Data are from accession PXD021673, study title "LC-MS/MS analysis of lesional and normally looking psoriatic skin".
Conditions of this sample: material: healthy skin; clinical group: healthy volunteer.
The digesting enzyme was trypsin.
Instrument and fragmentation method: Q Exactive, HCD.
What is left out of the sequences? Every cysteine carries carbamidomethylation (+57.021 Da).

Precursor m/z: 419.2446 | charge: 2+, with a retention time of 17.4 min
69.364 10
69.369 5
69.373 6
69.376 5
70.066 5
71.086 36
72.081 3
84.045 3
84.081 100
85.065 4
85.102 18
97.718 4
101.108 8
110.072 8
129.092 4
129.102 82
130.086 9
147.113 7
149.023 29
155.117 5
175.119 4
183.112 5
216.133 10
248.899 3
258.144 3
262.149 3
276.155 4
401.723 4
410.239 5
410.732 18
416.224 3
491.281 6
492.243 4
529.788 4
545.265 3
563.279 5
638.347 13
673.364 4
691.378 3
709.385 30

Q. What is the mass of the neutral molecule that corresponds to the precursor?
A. By the relation M = (m/z − 1.00728) × 2, M is 836.475 Da.

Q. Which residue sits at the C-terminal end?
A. Lysine, symbol K.

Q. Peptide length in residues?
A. Peptide length = 7 residues.

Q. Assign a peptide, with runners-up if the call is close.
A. KAFSKEK
Confidence: very strong
Lower-ranked matches: n/a

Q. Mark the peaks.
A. Imm-E-H2O = 84.045, Imm-K-NH3 = 84.081, a1 = 101.108, y1-H2O = 129.102, y1-NH3 = 130.086, y1 = 147.113, b2-NH3 = 183.112, y2-H2O = 258.144, y2 = 276.155, parent-H2O(2+) = 410.239, parent-NH3(2+) = 410.732, b4-H2O = 416.224, y4 = 491.281, internal FSKE = 492.243, y5 = 638.347, b6-H2O = 673.364, b6 = 691.378, y6 = 709.385

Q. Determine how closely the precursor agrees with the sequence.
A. m/z (calc) = 419.2451; error = -1.1 ppm.

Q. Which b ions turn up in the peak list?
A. b6.

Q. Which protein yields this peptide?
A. Caveolae-associated protein 1 (CAVIN1, Q6NZI2), residues 234 to 240.